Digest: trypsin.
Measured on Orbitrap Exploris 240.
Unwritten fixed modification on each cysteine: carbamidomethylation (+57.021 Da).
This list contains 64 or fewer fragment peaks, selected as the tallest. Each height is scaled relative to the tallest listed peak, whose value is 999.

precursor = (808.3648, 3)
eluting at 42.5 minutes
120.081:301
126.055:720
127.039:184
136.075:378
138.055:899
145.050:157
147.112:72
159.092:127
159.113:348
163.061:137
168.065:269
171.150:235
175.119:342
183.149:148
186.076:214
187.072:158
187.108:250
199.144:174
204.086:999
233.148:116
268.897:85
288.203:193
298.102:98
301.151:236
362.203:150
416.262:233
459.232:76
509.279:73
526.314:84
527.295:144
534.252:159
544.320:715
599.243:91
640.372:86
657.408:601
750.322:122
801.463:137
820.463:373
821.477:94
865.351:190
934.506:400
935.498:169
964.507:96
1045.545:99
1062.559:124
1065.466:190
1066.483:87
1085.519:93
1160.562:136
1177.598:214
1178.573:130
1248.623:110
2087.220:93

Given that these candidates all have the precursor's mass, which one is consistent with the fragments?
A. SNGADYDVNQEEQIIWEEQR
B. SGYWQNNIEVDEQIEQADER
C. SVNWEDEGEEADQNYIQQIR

C, which is SVNWEDEGEEADQNYIQQIR. Series b and y, matched ions: 1 for A, 1 for B and 12 for C.

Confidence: 99%
Explained peaks: 175.119 y1, 288.203 y2, 416.262 y3, 544.320 y4, 657.408 y5, 820.463 y6, 934.506 y7, 1062.559 y8, 1177.598 y9, 1248.623 y10, 187.108 b2, 301.151 b3, 527.295 y4-NH3, 640.372 y5-NH3, 1045.545 y8-NH3, 1160.562 y9-NH3, 599.243 b5-NH3, 159.113 a2, 187.072 internal EG, 136.075 Y immonium, 159.092 W immonium